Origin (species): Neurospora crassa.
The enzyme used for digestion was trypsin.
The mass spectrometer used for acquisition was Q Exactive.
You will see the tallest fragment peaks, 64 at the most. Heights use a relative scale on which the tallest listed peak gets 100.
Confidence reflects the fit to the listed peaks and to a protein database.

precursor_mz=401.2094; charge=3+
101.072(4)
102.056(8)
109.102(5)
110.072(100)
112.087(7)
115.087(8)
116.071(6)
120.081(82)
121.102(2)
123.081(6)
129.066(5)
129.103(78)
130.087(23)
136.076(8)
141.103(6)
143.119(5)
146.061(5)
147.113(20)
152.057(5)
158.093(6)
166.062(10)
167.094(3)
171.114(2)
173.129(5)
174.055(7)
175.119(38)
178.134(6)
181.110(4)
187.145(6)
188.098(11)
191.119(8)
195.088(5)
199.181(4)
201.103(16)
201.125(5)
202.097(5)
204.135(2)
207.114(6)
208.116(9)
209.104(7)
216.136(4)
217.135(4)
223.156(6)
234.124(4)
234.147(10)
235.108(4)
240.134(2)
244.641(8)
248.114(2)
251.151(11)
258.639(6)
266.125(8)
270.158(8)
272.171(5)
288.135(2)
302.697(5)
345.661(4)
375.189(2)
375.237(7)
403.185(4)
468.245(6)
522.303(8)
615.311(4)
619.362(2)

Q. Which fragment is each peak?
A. y1 +K (147.113), y2 +S (234.147), y4 +SF (468.245), y5 +F (615.311), b2 +LH (251.151), b5^2 +AGH (258.639), y1-H2O (129.103), y1-NH3 (130.087), y2-H2O (216.136), a2 (223.156), internal-AG-CO (101.072), internal-AG (129.066), internal-GH-CO (167.094), internal-HA-CO (181.110), internal-GH (195.088), internal-FS-CO (207.114), internal-HA (209.104), internal-FS (235.108), internal-HAG (266.125), internal-HAGH (403.185), H immonium (110.072), F immonium (120.081)

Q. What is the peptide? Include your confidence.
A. LHAGHAFSFSK, probability 0.99

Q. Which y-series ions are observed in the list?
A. y1, y2, y4 and y5.

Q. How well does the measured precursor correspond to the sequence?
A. The computed m/z is 401.2086; the error is therefore +2.0 ppm.